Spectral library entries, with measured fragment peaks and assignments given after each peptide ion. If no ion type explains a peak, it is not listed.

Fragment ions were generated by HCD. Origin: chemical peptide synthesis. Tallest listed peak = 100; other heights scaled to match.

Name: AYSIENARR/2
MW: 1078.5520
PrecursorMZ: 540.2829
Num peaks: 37
112.0870 12 imm R-17
136.0758 42 imm Y
173.1285 13 internal SI-28
175.1190 60 y1
201.1230 8 internal SI
207.1127 100 a2
235.1076 45 b2
250.1392 3 y4-17^2
251.1018 5 internal YS
258.6535 29 y4^2
304.1286 19 b3-18
322.1394 31 b3
323.1764 4 y5^2
331.2209 3 y2
379.7170 14 y6^2
385.2331 5 y3-17
402.2598 3 y3
414.2256 3 y7-18^2
414.7208 5 y7-17^2
417.2122 9 b4-18
423.2327 47 y7^2
471.2308 4 internal ENAR
496.2508 7 y8-17^2
499.2745 21 y4-17
504.7648 31 y8^2
516.3001 19 y4
531.2787 48 precursor-18^2
627.3318 4 y5-18
628.3156 50 y5-17
645.3423 21 y5
741.4001 23 y6-17
758.4253 8 y6
827.4443 3 y7-18
828.4327 80 y7-17
845.4586 28 y7
905.4468 30 b8
991.5042 5 y8-17
Estimated confidence: 99%